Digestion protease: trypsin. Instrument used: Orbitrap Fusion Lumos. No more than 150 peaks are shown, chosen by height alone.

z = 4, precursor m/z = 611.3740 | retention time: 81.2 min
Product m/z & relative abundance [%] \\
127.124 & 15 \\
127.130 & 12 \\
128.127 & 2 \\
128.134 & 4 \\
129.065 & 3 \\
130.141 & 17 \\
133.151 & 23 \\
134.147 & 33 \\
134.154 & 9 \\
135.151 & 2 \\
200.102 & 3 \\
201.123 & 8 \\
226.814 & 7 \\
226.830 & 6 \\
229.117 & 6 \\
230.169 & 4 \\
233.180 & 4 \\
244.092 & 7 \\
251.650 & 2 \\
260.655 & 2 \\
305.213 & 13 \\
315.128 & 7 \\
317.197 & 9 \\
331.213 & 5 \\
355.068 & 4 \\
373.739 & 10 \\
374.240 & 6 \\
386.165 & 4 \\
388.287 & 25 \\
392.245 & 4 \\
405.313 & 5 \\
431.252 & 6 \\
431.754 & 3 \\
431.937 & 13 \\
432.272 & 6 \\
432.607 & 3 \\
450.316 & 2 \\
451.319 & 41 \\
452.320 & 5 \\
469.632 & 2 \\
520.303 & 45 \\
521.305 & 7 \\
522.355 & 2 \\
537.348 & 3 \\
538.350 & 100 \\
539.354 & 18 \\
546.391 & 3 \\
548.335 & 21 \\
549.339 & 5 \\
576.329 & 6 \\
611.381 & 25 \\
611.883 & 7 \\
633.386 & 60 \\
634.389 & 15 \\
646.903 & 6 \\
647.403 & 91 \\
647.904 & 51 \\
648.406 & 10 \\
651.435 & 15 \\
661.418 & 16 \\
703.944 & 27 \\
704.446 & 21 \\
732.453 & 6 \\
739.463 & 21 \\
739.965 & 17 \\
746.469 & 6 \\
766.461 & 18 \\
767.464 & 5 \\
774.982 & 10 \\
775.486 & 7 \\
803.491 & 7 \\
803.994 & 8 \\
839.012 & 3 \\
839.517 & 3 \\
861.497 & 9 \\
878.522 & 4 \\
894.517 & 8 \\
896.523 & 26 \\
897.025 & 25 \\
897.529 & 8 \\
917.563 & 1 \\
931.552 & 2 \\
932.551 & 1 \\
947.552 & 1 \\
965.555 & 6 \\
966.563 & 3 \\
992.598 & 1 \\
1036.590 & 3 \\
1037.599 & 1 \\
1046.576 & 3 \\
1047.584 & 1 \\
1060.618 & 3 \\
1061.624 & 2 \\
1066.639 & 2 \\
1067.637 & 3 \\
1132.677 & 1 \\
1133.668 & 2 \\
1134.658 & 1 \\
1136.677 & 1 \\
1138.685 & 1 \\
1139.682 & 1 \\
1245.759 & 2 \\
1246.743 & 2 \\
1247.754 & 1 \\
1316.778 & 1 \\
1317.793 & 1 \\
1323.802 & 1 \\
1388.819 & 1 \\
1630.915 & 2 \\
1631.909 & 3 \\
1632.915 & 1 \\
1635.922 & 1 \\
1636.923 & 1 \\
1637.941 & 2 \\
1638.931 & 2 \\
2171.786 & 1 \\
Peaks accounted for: 451.319 (y1); 538.350 (y2); 651.435 (y3); 766.461 (y4); 894.517 (y6); 965.555 (y7); 1036.590 (y8); 392.245 (b1); 520.303 (b2); 633.386 (b3); 746.469 (b4); 861.497 (b5); 647.403 (b6^2); 703.944 (b7^2); 739.463 (b8^2); 774.982 (b9^2); 803.491 (b10^2); 839.012 (b11^2); 896.523 (b12^2); 947.552 (y7-18); 129.065 (internal AG); 200.102 (internal AAG); 201.123 (internal IS); 229.117 (internal ID); 244.092 (internal GAD); 315.128 (internal AGAD); 546.391 (internal K(+304.21)I); 548.335 (internal DK(+304.21)); 661.418 (internal IDK(+304.21)); 732.453 (internal DK(+304.21)IA); 305.213 (whole tag); 127.124 (tag reporter); 127.130 (tag reporter); 128.127 (tag reporter); 128.134 (tag reporter); 130.141 (tag reporter); 133.151 (tag reporter); 134.147 (tag reporter); 134.154 (tag reporter); 135.151 (tag reporter); 452.320 (y1 isotope); 521.305 (b2 isotope); 539.354 (y2 isotope); 549.339 (internal DK(+304.21) isotope); 634.389 (b3 isotope); 647.904 (b6^2 isotope); 648.406 (b6^2 2nd isotope); 704.446 (b7^2 isotope); 739.965 (b8^2 isotope); 767.464 (y4 isotope); 775.486 (b9^2 isotope); 803.994 (b10^2 isotope); 839.517 (b11^2 isotope); 897.025 (b12^2 isotope); 897.529 (b12^2 2nd isotope); 966.563 (y7 isotope); 1037.599 (y8 isotope)
Candidates, best first:
* (+304.21)-SQLIDK(+304.21)IAAGADISK(+304.21) [99%]
Modifications: a TMTpro tag on the N-terminus, a TMTpro tag on K6 and a TMTpro tag on K15
Elemental formula: C90[13C]21H191N21[15N]6O32
Calculated monoisotopic mass: 2441.4675 Da
Bonds covered: 14 of 14
Observed mass: 2441.467 Da
Order not fixed by the main ion series: none